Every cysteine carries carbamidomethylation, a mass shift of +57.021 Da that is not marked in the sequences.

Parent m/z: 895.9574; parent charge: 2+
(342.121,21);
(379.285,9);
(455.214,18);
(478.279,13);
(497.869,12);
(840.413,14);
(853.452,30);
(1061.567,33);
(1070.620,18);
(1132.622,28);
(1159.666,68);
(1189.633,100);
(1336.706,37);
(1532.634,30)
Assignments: y4 at 478.279, y9 at 1061.567, y10 at 1132.622, y11 at 1189.633, y12 at 1336.706, b4 at 455.214
Interpretation: LPDEFGAEVNQLMSIK
Conf.: 90%
Lower-ranked matches: none
Molecular formula: C79H127N19O26S
Monoisotopic mass: 1789.8920 Da
Intensity explained: 53%
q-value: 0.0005
Observed mass: 1789.900 Da

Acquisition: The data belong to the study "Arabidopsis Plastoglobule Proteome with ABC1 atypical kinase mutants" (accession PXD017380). This one is from Arabidopsis thaliana. Sample details: strain: Col-0; time: 2.5 weeks growth; medium: soil, 16 hour photoperiod. Proteins were digested with trypsin. Acquired on Q Exactive.